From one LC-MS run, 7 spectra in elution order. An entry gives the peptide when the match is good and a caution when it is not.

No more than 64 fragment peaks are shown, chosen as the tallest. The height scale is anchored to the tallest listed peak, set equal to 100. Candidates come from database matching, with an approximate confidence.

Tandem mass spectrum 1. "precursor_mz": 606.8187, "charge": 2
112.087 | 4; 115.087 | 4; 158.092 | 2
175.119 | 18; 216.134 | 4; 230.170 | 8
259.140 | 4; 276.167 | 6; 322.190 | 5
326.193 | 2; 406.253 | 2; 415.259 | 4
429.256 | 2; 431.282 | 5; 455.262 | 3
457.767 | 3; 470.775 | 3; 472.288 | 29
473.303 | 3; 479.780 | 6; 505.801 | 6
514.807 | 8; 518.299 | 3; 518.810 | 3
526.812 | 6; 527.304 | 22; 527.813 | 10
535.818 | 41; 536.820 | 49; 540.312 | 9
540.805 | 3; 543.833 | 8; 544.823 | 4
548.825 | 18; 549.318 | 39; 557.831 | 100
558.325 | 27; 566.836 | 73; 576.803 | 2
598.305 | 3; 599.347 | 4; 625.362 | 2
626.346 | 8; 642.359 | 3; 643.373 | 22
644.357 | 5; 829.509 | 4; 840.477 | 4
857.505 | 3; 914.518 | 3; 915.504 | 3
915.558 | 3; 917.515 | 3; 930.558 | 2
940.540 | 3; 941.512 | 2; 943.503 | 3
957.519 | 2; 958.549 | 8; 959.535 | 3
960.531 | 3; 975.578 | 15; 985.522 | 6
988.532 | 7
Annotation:
* 175.12 = y1
* 276.17 = y2
* 472.29 = y4
* 473.30 = b2
* 158.09 = y1-NH3
* 259.14 = y2-NH3
* 455.26 = y4-NH3
* 642.36 = y6-H3PO4
* 643.37 = b4-H3PO4
* 322.19 = b4-H3PO4(2+)
* 940.54 = b7-H3PO4
* 470.78 = b7-H3PO4(2+)
* 557.83 = precursor-H3PO4(2+)
* 598.31 = precursor-NH3(2+)
* 112.09 = imm(R-NH3)
* 230.17 = intact tag
Best match: (+229.16)-SRTS(+79.97)PVTR - good, 90%; alternatively (+229.16)-SRT(+79.97)SPVTR - speculative, 10%

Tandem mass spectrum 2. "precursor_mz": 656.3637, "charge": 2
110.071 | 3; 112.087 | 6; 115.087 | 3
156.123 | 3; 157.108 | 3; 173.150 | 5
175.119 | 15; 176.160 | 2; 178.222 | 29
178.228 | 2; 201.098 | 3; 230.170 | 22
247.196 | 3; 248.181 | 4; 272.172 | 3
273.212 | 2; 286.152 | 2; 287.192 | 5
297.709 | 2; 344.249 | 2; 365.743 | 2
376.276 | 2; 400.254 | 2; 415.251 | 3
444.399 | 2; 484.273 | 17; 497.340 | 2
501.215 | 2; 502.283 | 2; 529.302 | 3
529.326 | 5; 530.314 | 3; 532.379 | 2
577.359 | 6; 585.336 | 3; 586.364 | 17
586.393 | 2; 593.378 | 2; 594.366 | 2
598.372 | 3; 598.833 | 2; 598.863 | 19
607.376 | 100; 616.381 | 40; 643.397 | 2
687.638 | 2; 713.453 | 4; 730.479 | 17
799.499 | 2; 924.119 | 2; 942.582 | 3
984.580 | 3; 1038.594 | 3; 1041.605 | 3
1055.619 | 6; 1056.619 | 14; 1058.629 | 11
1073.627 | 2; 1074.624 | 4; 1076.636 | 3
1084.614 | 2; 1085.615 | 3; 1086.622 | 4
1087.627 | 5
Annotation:
* 175.12 = y1
* 532.38 = y2
* 730.48 = y4
* 365.74 = y4(2+)
* 287.19 = b1
* 415.25 = b2
* 157.11 = y1-H2O
* 713.45 = y4-NH3
* 799.50 = y5-H3PO4
* 400.25 = y5-H3PO4(2+)
* 484.27 = b3-H3PO4
* 607.38 = precursor-H3PO4(2+)
* 112.09 = imm(R-NH3)
* 230.17 = intact tag
Best match: (+229.16)-GQS(+79.97)PTK(+229.16)R - firm, 98%

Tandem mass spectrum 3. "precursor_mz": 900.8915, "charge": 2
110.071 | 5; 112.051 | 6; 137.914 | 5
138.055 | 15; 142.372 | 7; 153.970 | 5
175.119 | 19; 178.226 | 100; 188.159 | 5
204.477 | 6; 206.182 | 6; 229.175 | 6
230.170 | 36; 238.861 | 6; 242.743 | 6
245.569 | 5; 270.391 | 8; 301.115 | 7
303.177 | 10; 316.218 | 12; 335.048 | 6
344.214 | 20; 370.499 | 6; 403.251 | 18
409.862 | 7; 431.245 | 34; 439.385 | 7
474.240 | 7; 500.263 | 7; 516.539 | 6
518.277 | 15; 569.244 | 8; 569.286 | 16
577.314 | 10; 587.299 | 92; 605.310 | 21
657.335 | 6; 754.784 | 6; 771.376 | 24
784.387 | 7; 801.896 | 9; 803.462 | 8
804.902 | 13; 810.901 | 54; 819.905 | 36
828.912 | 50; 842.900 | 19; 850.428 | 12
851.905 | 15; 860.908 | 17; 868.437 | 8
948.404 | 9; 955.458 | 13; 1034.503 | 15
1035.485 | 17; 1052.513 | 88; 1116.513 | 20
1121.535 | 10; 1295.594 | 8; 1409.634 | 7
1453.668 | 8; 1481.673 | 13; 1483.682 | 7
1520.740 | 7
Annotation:
* 175.12 = y1
* 303.18 = y2
* 1116.51 = y10
* 344.21 = b1
* 431.25 = b2
* 518.28 = b3
* 771.38 = y7-CH4SO
* 955.46 = y9-CH4SO
* 500.26 = b3-H2O
* 587.30 = b4-H3PO4
* 868.44 = b7-H3PO4
* 948.40 = b7-H2O
* 1052.51 = b9-H3PO4
* 316.22 = a1
* 403.25 = a2
* 851.91 = precursor-H3PO4(2+)
* 230.17 = intact tag
Best match: (+229.16)-NSSS(+79.97)PPSPSSM(+15.99)NQR - fair, 75%; alternatively (+229.16)-NSSSPPS(+79.97)PSSM(+15.99)NQR - speculative, 15%

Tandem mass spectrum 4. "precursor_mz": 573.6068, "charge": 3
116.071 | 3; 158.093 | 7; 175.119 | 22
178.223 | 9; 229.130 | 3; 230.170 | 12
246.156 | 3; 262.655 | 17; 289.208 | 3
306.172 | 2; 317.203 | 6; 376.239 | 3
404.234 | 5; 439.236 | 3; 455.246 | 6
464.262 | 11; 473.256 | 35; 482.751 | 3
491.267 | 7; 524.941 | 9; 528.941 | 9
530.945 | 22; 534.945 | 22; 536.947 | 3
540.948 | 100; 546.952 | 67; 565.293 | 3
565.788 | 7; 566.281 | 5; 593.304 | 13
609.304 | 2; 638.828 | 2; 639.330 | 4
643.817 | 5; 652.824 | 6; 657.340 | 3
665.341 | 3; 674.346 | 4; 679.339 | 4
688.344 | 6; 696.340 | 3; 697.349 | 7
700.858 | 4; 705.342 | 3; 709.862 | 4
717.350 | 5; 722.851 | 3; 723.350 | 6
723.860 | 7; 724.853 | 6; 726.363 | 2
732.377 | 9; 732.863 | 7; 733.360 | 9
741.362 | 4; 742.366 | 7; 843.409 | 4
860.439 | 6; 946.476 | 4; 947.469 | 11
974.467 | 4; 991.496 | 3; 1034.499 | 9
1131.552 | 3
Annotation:
* 175.12 = y1
* 246.16 = y2
* 464.26 = y4
* 593.30 = y5
* 439.24 = y7(2+)
* 482.75 = y8(2+)
* 317.20 = b1
* 404.23 = b2
* 158.09 = y1-NH3
* 229.13 = y2-NH3
* 732.38 = y6-NH3
* 860.44 = y7-NH3
* 947.47 = y8-NH3
* 1034.50 = y9-NH3
* 1131.55 = y10-NH3
* 565.79 = y10-H2O(2+)
* 566.28 = y10-NH3(2+)
* 609.30 = y11-H3PO4(2+)
* 473.26 = b3-H3PO4
* 657.34 = b5-H3PO4
* 652.82 = b10-H3PO4(2+)
* 688.34 = b11-H3PO4(2+)
* 723.86 = b12-H3PO4(2+)
* 289.21 = a1
* 376.24 = a2
* 540.95 = precursor-H3PO4(3+)
* 230.17 = intact tag
Best match: (+229.16)-SSS(+79.97)PSSQREFAAR - tentative, 55%; alternatively (+229.16)-SSSPS(+79.97)SQREFAAR - tentative, 40%

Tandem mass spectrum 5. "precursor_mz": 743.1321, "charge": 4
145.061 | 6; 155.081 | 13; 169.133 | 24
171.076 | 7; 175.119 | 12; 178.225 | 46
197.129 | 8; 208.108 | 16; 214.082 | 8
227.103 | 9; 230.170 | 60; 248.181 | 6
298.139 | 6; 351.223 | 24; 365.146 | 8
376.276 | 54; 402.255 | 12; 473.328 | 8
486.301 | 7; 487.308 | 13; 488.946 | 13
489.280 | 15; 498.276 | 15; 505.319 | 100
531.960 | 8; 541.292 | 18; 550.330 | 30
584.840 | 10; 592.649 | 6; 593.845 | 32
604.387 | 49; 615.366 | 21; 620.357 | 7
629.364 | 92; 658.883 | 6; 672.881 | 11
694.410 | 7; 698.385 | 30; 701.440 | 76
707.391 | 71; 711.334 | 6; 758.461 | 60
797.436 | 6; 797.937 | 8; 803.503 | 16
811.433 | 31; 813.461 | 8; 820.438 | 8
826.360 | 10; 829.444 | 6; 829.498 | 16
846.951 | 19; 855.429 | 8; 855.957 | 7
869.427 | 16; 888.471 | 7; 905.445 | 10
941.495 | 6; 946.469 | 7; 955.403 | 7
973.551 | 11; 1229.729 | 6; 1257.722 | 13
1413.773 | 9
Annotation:
* 376.28 = y1
* 505.32 = y2
* 604.39 = y3
* 701.44 = y4
* 351.22 = y4(2+)
* 758.46 = y5
* 829.50 = y6
* 973.55 = y8
* 803.50 = b3
* 402.26 = b3(2+)
* 486.30 = b5(2+)
* 550.33 = b6(2+)
* 593.85 = b7(2+)
* 1257.72 = b8
* 629.36 = b8(2+)
* 672.88 = b9(2+)
* 869.43 = b12(2+)
* 487.31 = y2-H2O
* 584.84 = b7-H2O(2+)
* 620.36 = b8-H2O(2+)
* 1413.77 = b10-H3PO4
* 707.39 = b10-H3PO4(2+)
* 820.44 = b12-H3PO4(2+)
* 855.96 = b13-H3PO4(2+)
* 946.47 = b14-H2O(2+)
* 1229.73 = a8
* 145.06 = int. SG
* 155.08 = int. GP
* 169.13 = int. PV-CO
* 197.13 = int. PV
* 227.10 = int. PE
* 298.14 = int. PEA
* 230.17 = intact tag
Best match: (+229.16)-SEK(+229.16)PAQSASS(+79.97)PEATSGSAGPVEK(+229.16) - good, 95%

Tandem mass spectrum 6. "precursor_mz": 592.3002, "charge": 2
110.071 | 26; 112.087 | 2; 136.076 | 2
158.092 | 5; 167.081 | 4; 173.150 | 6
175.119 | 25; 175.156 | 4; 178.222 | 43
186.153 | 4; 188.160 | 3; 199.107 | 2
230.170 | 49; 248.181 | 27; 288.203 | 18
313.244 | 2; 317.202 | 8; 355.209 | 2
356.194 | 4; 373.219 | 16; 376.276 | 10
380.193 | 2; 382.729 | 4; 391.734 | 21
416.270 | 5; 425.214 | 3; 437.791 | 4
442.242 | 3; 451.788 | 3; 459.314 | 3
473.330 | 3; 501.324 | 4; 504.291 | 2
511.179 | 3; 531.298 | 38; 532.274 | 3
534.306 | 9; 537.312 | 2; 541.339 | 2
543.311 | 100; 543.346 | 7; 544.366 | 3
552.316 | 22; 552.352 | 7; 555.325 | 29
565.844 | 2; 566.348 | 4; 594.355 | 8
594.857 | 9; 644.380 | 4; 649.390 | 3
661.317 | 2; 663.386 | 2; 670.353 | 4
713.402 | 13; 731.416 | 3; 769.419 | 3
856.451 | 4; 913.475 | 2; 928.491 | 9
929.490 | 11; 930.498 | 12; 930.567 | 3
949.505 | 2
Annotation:
* 175.12 = y1
* 373.22 = y3
* 317.20 = b1
* 416.27 = b2
* 531.30 = b3
* 644.38 = b4
* 158.09 = y1-NH3
* 355.21 = y3-H2O
* 356.19 = y3-NH3
* 442.24 = y4-H3PO4
* 555.33 = y5-H3PO4
* 670.35 = y6-H3PO4
* 769.42 = y7-H3PO4
* 713.40 = b5-H3PO4
* 543.31 = precursor-H3PO4(2+)
* 199.11 = int. PT
* 112.09 = imm(R-NH3)
* 230.17 = intact tag
Best match: (+229.16)-SVDIS(+79.97)PTR - firm, 99%

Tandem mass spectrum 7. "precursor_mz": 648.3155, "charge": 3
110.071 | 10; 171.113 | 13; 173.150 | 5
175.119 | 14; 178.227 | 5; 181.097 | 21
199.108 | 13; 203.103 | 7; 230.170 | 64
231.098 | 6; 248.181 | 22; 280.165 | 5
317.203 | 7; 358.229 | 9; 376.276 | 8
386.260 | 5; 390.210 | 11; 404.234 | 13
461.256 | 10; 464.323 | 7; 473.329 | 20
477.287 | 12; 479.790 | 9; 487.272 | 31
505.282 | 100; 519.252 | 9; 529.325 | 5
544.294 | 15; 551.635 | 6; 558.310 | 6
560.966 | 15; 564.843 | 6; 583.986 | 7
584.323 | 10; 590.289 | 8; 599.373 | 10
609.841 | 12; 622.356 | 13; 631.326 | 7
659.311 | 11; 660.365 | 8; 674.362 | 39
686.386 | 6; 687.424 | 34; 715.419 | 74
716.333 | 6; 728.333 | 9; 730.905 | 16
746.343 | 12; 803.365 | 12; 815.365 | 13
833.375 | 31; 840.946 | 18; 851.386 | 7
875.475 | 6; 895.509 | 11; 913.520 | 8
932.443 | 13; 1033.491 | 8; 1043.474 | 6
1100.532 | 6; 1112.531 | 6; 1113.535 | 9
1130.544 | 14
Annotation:
* 175.12 = y1
* 390.21 = y3
* 519.25 = y4
* 590.29 = y5
* 317.20 = b1
* 404.23 = b2
* 505.28 = b3
* 715.42 = b5
* 913.52 = b7
* 659.31 = y6-H3PO4
* 746.34 = y7-H3PO4
* 833.38 = y8-H3PO4
* 932.44 = y9-H3PO4
* 1033.49 = y10-H3PO4
* 1130.54 = y11-H3PO4
* 487.27 = b3-H2O
* 584.32 = b4-H2O
* 895.51 = b7-H2O
* 477.29 = a3
* 687.42 = a5
* 171.11 = int. TP-CO
* 181.10 = int. TP-H2O
* 199.11 = int. TP
* 230.17 = intact tag
Best match: (+229.16)-SSTPLPTVSSS(+79.97)AENTR - fair, 80%; alternatively (+229.16)-SSTPLPTVSS(+79.97)SAENTR - speculative, 15%

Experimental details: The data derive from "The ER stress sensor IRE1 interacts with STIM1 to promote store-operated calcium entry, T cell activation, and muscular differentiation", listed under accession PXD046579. Sample origin: Mus musculus. Conditions of this sample: strain: mouse embryonic fibroblasts; material: cells; medium: 25 mM glucose medium; extract: Fe-NTA phosphopeptide enrichment; mixed genotypes: IRE1 knockout and IRE1 knockout with IRE1-HA re-expression. For digestion, trypsin was used. Note that the data were acquired on Orbitrap Fusion Lumos with HCD fragmentation.